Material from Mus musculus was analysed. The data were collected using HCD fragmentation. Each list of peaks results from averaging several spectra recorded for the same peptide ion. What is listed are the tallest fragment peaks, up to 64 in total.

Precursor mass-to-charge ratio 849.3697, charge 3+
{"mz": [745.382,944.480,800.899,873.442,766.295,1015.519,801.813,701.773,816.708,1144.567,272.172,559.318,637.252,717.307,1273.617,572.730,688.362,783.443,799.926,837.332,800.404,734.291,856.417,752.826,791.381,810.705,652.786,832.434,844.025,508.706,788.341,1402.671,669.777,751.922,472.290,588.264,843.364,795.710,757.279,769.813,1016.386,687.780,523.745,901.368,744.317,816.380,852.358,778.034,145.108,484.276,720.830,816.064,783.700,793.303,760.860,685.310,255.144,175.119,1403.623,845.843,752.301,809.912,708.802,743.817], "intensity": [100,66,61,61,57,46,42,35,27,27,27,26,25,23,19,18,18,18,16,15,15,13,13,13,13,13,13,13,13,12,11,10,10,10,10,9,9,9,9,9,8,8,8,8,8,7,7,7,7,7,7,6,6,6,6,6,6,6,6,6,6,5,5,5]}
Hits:
1. (itraq4)-RNS(ph)TM(ox)GEQEEEAAQGESSLPR: 75%
2. (itraq4)-RNST(ph)M(ox)GEQEEEAAQGESSLPR: 25%
Positional isomers that this scan does not fully resolve.
Protein: Pecanex-like protein 3 (Pcnx3, Q8VI59)
Organism: Mus musculus
What each peak is (best match): 145.11 [intact tag] | 175.12 [y1] | 255.14 [y2-NH3] | 272.17 [y2] | 472.29 [y4] | 484.28 [b3-H3PO4] | 508.71 [b7++] | 523.75 [b8-H3PO4++] | 559.32 [y5] | 572.73 [b8++] | 588.26 [b9-H3PO4++] | 637.25 [b9++] | 652.79 [b10-H3PO4++] | 688.36 [y6] | 701.77 [b10++] | 717.31 [b11-H3PO4++] | 745.38 [y7] | 752.83 [b12-H3PO4++] | 766.30 [b11++] | 788.34 [b13-H3PO4++] | 793.30 [b12-NH3++] | 801.81 [b12++] | 816.71 [precursor-H3PO4+++] | 837.33 [b13++] | 843.36 [precursor-H2O+++] | 856.42 [y8-NH3] | 873.44 [y8] | 901.37 [b14++] | 944.48 [y9] | 1015.52 [y10] | 1016.39 [b7] | 1144.57 [y11] | 1273.62 [y12]